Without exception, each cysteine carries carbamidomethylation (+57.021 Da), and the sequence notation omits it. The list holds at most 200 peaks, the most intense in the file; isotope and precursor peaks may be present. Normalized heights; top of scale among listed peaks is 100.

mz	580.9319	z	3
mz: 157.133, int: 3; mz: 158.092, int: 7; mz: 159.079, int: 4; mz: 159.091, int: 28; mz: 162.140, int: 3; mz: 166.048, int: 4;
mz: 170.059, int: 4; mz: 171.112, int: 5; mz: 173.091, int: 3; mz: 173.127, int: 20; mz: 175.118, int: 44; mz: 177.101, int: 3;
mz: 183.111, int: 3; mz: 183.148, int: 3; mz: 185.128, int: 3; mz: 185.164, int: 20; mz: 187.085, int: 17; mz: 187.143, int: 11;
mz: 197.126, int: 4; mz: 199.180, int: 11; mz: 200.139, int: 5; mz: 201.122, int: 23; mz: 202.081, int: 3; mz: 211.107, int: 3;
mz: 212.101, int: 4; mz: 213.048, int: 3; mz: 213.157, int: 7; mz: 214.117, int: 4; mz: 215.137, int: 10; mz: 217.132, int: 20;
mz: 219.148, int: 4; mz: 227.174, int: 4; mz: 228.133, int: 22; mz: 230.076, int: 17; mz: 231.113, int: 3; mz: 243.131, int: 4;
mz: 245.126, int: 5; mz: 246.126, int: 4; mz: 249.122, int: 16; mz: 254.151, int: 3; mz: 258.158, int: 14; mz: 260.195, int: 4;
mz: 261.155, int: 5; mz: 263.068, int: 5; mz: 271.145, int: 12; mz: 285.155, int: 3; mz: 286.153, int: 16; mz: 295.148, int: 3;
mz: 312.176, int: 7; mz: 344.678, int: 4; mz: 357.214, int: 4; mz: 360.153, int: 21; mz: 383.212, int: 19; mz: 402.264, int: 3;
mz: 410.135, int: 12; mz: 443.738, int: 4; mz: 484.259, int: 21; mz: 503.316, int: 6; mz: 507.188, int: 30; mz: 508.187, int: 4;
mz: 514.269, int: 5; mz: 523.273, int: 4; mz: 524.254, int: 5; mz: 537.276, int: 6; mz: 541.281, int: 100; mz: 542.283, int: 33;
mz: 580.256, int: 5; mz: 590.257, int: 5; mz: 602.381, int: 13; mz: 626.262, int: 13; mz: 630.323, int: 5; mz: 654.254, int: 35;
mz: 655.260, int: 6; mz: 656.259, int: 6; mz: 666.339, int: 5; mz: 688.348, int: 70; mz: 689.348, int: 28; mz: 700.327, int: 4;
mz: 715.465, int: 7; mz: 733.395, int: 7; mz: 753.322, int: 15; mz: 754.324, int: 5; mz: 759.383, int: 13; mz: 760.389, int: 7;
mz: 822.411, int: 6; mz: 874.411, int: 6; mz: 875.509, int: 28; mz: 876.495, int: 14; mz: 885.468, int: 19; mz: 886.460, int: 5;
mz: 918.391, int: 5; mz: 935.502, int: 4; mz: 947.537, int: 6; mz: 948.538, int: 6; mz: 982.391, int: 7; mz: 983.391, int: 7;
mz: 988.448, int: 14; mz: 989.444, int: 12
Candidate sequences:
1. PFDMYVNDAFGTAHR: 0.99
Chemical formula: C78H109N21O23S
Bonds covered: 12 of 14
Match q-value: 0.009
Specificity: one end was not made by the enzyme
Peak assignments: y1-17 158.092 | TA internal 173.091 | y1 175.118 | ND-28 internal 202.081 | VN internal 214.117 | a2 217.132 | ND internal 230.076 | b2 245.126 | y5^2+ 271.145 | y2-17 295.148 | y2 312.176 | y6^2+ 344.678 | b3 360.153 | y3 383.212 | DMY internal 410.135 | y4 484.259 | y5-18 523.273 | y5-17 524.254 | y5 541.281 | y5 iso1 542.283 | a5 626.262 | b5 654.254 | b5 iso1 655.260 | y6 688.348 | y6 iso1 689.348 | b6 753.322 | b6 iso1 754.324 | y7 759.383 | y7 iso1 760.389 | y8 874.411 | b8 982.391 | b8 iso1 983.391 | y9 988.448 | y9 iso1 989.444

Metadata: The sample was digested using trypsin. The peptides were measured on Q Exactive.